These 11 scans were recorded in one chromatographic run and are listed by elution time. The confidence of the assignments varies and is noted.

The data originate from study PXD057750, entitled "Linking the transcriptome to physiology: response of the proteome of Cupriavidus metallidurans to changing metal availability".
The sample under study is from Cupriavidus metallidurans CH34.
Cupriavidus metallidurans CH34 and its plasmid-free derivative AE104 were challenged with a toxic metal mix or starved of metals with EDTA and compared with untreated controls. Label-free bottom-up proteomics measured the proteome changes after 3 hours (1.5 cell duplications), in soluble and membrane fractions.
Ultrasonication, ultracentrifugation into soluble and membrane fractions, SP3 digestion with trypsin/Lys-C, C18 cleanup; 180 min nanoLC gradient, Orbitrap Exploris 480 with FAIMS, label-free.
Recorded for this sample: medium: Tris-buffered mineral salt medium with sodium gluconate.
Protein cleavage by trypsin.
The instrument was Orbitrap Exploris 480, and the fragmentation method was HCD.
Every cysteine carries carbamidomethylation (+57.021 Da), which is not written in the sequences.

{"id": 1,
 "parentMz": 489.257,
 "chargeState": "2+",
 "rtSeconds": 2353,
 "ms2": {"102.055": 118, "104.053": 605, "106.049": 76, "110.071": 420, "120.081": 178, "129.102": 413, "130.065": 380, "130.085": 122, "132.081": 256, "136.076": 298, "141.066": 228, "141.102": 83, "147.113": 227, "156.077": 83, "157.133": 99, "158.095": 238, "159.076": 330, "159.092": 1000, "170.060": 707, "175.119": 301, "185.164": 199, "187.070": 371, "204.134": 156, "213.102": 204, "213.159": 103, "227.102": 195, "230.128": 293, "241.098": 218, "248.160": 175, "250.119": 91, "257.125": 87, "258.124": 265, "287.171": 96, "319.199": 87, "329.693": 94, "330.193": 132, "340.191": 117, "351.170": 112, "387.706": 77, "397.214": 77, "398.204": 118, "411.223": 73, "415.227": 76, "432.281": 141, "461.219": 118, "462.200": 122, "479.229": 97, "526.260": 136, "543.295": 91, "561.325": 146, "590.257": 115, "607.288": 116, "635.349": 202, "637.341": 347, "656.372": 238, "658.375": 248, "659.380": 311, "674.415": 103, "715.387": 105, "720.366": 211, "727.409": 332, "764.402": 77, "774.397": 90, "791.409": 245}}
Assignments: imm. E (102.055), imm. M (104.053), y1-NH3 (158.095), y1 (175.119), y6-CH4SO (727.409), y6-NH3 (774.397), y6 (791.409)
Peptide matches:
1. VSM(ox)LLNER (50%)
2. something unlisted (50%)
Probable second peptide in the scan: WALQQM(ox)GK [z=2] - y1 (147.113), y2 (204.134), b2 (258.124), y3 (351.170), y4 (479.229), y5 (607.288), y6 (720.366)

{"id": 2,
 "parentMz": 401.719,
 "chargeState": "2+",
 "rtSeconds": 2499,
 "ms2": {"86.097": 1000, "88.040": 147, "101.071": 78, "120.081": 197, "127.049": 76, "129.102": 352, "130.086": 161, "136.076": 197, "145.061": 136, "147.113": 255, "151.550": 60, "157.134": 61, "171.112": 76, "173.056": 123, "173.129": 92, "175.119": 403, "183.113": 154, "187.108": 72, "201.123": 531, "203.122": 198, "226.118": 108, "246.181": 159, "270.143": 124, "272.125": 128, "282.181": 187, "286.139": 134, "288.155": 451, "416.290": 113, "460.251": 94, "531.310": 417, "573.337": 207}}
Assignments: imm. L/I (86.097), a1 (88.040), y1-H2O (129.102), y1-NH3 (130.086), a2 (145.061), y1 (147.113), int GL (171.112), b2 (173.056), y2 (246.181), b3 (272.125), int DGL (286.139), y4 (416.290), y5 (531.310)
Peptide matches:
1. DGVDGLVK (98%)

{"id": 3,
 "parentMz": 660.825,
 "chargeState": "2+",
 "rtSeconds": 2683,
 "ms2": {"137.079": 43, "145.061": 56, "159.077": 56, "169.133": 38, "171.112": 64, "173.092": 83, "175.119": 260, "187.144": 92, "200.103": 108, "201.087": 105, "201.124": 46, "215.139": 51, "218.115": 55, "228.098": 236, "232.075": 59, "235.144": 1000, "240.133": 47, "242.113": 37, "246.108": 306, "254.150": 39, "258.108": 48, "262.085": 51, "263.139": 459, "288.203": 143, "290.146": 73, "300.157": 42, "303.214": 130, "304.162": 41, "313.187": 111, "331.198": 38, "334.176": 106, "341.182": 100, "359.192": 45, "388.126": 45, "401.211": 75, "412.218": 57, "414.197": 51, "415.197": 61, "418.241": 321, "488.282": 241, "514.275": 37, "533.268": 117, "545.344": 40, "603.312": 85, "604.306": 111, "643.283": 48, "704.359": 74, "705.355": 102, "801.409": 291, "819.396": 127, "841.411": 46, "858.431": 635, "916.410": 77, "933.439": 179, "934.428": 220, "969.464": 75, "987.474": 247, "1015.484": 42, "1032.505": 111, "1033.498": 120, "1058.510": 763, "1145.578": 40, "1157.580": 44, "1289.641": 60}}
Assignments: int VA (171.112), int AE-CO (173.092), y1 (175.119), int AE (201.087), a2 (235.144), int AEG (258.108), b2 (263.139), y2 (288.203), int VAE (300.157), b3 (334.176), y7 2+ (401.211), y4 (488.282), y5 (603.312), y6 (704.359), y7 (801.409), y8-NH3 (841.411), y8 (858.431), y9-H2O (969.464), y9 (987.474), y10 (1058.510), y11 (1157.580)
Peptide matches:
1. YVAEGPTDAELR (99%)

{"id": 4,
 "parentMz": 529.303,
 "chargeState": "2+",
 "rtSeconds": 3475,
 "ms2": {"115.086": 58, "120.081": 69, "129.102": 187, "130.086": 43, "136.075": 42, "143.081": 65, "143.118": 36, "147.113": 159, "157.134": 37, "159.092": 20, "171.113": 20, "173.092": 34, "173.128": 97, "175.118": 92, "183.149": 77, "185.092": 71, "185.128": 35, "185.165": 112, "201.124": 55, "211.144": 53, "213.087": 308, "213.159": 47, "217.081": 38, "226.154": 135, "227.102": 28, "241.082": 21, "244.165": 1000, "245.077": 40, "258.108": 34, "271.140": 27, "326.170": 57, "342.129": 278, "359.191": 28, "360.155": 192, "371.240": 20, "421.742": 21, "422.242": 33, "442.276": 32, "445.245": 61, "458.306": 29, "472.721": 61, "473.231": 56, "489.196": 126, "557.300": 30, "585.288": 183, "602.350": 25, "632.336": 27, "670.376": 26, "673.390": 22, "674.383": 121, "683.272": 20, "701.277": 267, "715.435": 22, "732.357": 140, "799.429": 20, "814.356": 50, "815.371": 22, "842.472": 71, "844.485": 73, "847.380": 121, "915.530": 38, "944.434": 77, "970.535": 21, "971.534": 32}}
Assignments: a2 (115.086), b2 (143.081), y1 (175.118), b4 (271.140), y4 (458.306), y6 (674.383), y8 (844.485), y9 (915.530)
Peptide matches:
1. AAAGISEGLIR (90%)
Probable second peptide in the scan: IPDFPEDPK [z=2] - y1 (147.113), b2 (211.144), y2 (244.165), b3 (326.170), y3 (359.191), y5 (585.288), y6 (732.357), b7 (814.356), y7 (847.380), y8 (944.434)

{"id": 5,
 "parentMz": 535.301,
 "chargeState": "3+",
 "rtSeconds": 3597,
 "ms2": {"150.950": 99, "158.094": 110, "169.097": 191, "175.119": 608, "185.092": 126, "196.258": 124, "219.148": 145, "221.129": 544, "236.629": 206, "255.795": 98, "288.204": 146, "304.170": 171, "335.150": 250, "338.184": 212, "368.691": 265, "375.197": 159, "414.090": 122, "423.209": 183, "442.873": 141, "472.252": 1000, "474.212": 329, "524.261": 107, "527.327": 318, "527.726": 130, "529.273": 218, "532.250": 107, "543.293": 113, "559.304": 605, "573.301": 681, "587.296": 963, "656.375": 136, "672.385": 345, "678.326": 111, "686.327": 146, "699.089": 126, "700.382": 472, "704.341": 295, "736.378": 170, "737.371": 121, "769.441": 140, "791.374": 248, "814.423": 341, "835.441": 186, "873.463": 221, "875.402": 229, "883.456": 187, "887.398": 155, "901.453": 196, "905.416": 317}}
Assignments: y1-NH3 (158.094), y1 (175.119), b5 2+ (304.170), b6 2+ (368.691), b3 (423.209), y5 (527.327), y6 (656.375), b6 (736.378), b7 (835.441)
Peptide matches:
1. REHIAEVIEPALAR (99%)
Probable second peptide in the scan: RMEGIINSMTPAER [z=3] - y3 (375.197), y4 (472.252), b4 (474.212), y5 (573.301), b5 (587.296), b6 (700.382), y6 (704.341), y7 (791.374), b7 (814.423), b8 (901.453), y8 (905.416)

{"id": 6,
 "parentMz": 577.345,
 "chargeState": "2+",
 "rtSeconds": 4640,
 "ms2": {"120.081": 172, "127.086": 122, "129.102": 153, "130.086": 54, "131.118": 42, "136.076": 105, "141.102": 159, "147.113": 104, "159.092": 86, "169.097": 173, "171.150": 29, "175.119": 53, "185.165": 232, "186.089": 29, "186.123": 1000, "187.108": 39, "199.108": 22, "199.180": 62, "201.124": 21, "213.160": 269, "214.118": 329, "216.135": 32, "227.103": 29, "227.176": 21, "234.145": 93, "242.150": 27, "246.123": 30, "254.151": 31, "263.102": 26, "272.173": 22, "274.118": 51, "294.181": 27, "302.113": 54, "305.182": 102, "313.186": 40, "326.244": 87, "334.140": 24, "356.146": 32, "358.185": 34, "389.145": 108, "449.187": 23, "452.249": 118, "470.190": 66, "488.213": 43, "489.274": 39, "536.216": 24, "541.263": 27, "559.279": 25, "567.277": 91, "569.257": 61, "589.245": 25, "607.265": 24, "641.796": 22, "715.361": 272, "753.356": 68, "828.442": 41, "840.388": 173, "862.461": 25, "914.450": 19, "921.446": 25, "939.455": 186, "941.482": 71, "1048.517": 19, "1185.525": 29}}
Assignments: y1-H2O (129.102), y1-NH3 (130.086), y1 (147.113), a2 (185.165), b2 (213.160), b3 (326.244), int PEE (356.146), y6 2+ (358.185), int PEEN (470.190), int PEENV (569.257), y6 (715.361), y7 (828.442)
Peptide matches:
1. LVLIPEENVK (99%)

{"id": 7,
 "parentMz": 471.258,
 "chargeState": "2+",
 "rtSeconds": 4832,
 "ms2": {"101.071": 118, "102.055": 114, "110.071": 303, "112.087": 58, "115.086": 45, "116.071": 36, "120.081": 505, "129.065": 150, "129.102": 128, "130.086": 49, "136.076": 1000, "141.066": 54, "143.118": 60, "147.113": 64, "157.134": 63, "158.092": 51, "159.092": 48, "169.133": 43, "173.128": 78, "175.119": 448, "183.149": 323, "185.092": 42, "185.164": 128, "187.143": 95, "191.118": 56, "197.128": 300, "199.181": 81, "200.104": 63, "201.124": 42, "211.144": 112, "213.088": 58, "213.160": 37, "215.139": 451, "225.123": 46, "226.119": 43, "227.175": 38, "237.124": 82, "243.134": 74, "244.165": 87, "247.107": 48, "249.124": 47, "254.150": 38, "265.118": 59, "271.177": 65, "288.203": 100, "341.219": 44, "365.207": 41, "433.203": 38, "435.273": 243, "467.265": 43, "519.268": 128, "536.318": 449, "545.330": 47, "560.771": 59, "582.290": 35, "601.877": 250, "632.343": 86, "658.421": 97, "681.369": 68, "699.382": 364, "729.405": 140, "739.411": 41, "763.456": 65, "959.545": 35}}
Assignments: a1 (102.055), imm. R-NH3 (112.087), imm. F (120.081), imm. Y (136.076), y1-NH3 (158.092), y1 (175.119), a2 (215.139), b2-H2O (225.123), int YT-CO (237.124), b2 (243.134), int YT-H2O (247.107), int TF (249.124), int YT (265.118), y2-NH3 (271.177), y2 (288.203), y3 (435.273), y4 (536.318), y5-H2O (681.369), y5 (699.382)
Peptide matches:
1. ELYTFLR (99%)

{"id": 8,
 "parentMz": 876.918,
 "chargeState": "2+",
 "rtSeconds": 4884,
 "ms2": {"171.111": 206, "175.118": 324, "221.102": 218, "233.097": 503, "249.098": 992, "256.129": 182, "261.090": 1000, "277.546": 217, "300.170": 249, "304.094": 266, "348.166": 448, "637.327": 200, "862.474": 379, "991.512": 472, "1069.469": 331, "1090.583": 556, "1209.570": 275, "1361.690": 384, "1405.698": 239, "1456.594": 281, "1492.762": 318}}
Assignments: a2 (233.097), b2 (261.090), int MGD (304.094), y7 (862.474), y8 (991.512), y9 (1090.583), y12 (1361.690), y13 (1492.762)
Peptide matches:
1. MEMGDVVELRPYEGK (90%)

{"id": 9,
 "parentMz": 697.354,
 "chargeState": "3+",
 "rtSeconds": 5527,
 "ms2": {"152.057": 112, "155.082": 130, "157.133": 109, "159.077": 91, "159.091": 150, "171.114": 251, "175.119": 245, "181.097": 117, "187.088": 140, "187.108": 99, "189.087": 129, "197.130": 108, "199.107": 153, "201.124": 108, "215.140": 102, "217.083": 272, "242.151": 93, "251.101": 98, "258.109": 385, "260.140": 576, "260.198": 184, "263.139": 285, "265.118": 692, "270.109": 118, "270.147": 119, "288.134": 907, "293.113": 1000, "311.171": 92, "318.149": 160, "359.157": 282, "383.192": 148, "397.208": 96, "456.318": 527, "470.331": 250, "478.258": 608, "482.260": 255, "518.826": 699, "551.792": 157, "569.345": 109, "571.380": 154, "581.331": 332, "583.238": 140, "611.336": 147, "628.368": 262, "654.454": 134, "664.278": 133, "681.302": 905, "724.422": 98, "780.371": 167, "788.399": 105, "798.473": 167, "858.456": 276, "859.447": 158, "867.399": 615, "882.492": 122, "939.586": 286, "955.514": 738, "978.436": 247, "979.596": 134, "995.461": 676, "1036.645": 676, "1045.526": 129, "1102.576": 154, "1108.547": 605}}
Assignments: y2 (260.198), y5 (611.336), y6 (724.422), b7 (788.399), b8 (859.447), y8 (882.492), p 2+ (1045.526)
Peptide matches:
1. KM(ox)PSSLQAADYSAISTYLK (90%)

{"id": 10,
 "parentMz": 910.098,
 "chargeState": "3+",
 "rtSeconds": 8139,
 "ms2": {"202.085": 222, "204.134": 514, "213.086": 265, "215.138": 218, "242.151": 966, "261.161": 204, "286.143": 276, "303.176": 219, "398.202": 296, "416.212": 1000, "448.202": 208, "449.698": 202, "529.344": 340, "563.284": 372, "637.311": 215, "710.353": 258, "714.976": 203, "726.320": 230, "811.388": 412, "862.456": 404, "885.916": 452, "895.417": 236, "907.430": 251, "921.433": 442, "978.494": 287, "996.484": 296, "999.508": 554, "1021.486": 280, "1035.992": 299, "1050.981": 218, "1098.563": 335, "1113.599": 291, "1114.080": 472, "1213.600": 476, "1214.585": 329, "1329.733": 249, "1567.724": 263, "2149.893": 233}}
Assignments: y2 (204.134), b3 (242.151), y4-H2O (398.202), y4 (416.212), y5 (563.284), y6 (710.353), y7 (811.388), y17 2+ (907.430), y9 (996.484), y19 2+ (1021.486)
Peptide matches:
1. ALGLDCGPMAGFDADKLNATFFPDGK (90%)

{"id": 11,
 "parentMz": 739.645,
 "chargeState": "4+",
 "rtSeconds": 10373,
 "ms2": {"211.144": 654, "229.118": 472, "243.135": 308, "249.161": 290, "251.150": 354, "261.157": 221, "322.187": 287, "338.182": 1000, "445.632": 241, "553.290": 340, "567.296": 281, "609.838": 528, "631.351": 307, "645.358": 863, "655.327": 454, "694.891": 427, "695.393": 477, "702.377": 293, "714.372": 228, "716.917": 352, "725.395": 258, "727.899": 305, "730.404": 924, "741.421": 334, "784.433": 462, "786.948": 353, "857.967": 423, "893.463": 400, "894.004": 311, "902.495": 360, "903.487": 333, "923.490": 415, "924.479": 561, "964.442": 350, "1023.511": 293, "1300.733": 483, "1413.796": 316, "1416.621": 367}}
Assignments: b2 (251.150), b3 (322.187), b6 (655.327), y13 2+ (727.899), y14 2+ (784.433), y15 2+ (857.967), b10-H2O (1023.511)
Peptide matches:
1. LHAFADISSVEAFLDELAERDPALVVK (60%)
2. something unlisted (40%)